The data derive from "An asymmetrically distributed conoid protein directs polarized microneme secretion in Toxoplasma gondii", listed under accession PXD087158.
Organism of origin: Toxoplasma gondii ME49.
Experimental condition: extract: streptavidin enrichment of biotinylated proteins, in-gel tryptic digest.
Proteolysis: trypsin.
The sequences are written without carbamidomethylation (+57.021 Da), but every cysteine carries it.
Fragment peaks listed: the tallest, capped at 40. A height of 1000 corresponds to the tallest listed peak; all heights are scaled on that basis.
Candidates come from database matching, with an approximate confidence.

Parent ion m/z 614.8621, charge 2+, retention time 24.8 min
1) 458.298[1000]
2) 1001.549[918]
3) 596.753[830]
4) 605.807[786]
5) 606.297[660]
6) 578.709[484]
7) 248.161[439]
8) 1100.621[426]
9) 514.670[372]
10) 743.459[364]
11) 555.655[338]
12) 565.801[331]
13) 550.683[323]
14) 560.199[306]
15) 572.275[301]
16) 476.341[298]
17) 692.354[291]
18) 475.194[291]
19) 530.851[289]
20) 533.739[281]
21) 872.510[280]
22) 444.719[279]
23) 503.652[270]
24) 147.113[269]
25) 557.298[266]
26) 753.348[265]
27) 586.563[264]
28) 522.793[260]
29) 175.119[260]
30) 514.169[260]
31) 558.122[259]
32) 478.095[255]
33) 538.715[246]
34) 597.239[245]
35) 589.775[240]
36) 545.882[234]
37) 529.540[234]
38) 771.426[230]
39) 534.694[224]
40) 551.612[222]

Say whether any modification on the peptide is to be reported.
No, nothing to report.

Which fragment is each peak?
y(1) 147.113, y(2) 248.161, y(4) 458.298, b(7) 771.426, y(8) 872.510, y(9) 1001.549, y(10) 1100.621

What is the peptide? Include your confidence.
1. KVEESVVPLTK (very high, 99%)

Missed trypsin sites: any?
Yes: after K1 (1 in all).

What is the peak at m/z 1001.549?
For m/z 1001.549, the assignment is y(9): the last 9 residues (EESVVPLTK), charge 1+.